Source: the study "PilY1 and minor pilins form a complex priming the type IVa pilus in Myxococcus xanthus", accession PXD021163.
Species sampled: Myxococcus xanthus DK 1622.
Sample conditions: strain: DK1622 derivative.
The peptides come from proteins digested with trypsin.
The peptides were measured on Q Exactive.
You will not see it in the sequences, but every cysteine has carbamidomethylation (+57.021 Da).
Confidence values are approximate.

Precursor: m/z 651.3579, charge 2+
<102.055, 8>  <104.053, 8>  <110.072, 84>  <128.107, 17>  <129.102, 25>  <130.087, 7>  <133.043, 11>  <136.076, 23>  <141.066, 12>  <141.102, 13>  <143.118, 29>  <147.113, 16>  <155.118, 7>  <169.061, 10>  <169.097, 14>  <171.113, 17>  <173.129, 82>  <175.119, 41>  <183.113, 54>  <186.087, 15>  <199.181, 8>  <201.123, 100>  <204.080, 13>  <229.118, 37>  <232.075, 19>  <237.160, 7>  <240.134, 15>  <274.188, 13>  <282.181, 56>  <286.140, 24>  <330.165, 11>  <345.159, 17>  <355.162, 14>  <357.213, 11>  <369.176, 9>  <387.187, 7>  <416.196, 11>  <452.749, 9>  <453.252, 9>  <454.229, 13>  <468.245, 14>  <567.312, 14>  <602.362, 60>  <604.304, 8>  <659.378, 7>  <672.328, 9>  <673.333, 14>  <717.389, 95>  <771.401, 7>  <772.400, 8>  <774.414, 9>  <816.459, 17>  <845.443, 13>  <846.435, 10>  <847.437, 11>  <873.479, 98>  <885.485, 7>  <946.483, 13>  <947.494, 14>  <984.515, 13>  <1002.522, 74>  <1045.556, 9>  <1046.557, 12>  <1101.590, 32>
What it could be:
#1 VTVEGVN[+0.9840]TNIVR, probability 0.98
Mods: deamidation on N7
Chemical formula: C55H96N16O20
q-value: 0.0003
Organism: Myxococcus xanthus
Observed mass: 1300.701 Da
Peak labels:
<102.055, 8>[imm E]  <104.053, 8>[?]  <110.072, 84>[?]  <128.107, 17>[?]  <129.102, 25>[?]  <130.087, 7>[?]  <133.043, 11>[?]  <136.076, 23>[?]  <141.066, 12>[?]  <141.102, 13>[?]  <143.118, 29>[?]  <147.113, 16>[?]  <155.118, 7>[?]  <169.061, 10>[?]  <169.097, 14>[?]  <171.113, 17>[?]  <173.129, 82>[a2+]  <175.119, 41>[y1+]  <183.113, 54>[b2-H2O+]  <186.087, 15>[?]  <199.181, 8>[?]  <201.123, 100>[b2+]  <204.080, 13>[?]  <229.118, 37>[int. VE]  <232.075, 19>[?]  <237.160, 7>[?]  <240.134, 15>[?]  <274.188, 13>[y2+]  <282.181, 56>[b3-H2O+]  <286.140, 24>[int. VEG]  <330.165, 11>[int. TVE]  <345.159, 17>[?]  <355.162, 14>[?]  <357.213, 11>[?]  <369.176, 9>[?]  <387.187, 7>[int. TVEG]  <416.196, 11>[?]  <452.749, 9>[?]  <453.252, 9>[?]  <454.229, 13>[?]  <468.245, 14>[b5-H2O+]  <567.312, 14>[b6-H2O+]  <602.362, 60>[y5+]  <604.304, 8>[?]  <659.378, 7>[?]  <672.328, 9>[?]  <673.333, 14>[?]  <717.389, 95>[y6+]  <771.401, 7>[?]  <772.400, 8>[?]  <774.414, 9>[?]  <816.459, 17>[y7+]  <845.443, 13>[?]  <846.435, 10>[?]  <847.437, 11>[?]  <873.479, 98>[y8+]  <885.485, 7>[?]  <946.483, 13>[?]  <947.494, 14>[?]  <984.515, 13>[y9-H2O+]  <1002.522, 74>[y9+]  <1045.556, 9>[?]  <1046.557, 12>[?]  <1101.590, 32>[y10+]